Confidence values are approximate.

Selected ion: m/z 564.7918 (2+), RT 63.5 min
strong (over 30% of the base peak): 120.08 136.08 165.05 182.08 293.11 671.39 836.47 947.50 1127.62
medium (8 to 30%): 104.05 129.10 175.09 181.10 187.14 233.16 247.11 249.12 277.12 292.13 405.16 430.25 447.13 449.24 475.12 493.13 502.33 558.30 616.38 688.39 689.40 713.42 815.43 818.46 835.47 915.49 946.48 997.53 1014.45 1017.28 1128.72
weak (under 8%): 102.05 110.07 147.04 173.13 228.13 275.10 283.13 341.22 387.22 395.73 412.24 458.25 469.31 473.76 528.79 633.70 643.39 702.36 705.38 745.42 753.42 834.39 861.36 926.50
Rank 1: MAKVQIFEY
Confidence in the match: 99%
Modified residues: none; Explained intensity: 39%; Backbone bonds with an ion: 7 of 8; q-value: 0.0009; Source protein: Nucleoporin SEH1 (SEH1L, Q96EE3); Position in protein: 194-202; Residues the ladder does not order: K3-V4
Peaks accounted for: y1 (182.08) | y7 (926.50) | y8 (997.53) | b4 (430.25) | b5 (558.30) | b6 (671.39) | b7 (818.46) | b8 (947.50) | y2-H2O (293.11) | b4-H2O (412.24) | a6 (643.39) | VQI internal (341.22) | KVQI internal (469.31) | imm. E (102.05) | imm. M (104.05) | imm. F (120.08) | imm. Y (136.08)

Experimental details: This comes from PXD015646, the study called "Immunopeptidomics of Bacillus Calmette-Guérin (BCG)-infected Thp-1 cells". Sample details: organism: Homo sapiens infected with Mycobacterium bovis BCG; strain: THP-1; material: macrophage-like cells (PMA-differentiated); treatment: infection with BCG-GFP; extract: HLA class I-bound peptides (W6/32 immunoprecipitation); fraction: pooled odd HPLC fractions. Proteolytic digestion was not part of the sample preparation. Instrument of acquisition: Orbitrap Fusion Lumos.